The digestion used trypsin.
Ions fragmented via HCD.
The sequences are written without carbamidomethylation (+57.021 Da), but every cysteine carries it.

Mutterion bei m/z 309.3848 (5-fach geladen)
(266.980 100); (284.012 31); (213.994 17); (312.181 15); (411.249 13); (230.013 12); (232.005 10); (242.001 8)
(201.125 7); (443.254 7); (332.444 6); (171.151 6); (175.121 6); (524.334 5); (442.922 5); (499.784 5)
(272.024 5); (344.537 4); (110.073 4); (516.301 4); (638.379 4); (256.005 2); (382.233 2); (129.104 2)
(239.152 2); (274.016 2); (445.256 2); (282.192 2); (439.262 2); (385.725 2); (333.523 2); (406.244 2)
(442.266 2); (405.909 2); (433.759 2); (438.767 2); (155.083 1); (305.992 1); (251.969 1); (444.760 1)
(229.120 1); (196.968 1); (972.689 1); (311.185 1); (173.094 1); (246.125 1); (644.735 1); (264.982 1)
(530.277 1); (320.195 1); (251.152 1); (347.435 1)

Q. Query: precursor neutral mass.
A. 1541.888 Da, i.e. (m/z − 1.00728) × 5.

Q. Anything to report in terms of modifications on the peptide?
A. Negative.

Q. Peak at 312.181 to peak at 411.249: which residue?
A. Gap: 99.068 | Match: valine (V) | Residue mass: 99.068

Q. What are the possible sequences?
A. VVEALHQKNIVHR (0.99)

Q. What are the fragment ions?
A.
ion	m/z
y1	175.121
y2	312.181
y3	411.249
y4	524.334
y5	638.379
y8 2+	516.301
y8 3+	344.537
y9 3+	382.233
y10 3+	405.909
y7-NH3 2+	439.262
a2	171.151
imm. H	110.073
y10 3+ M+1	406.244

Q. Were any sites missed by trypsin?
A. The enzyme failed to cut after K8, giving a count of 1.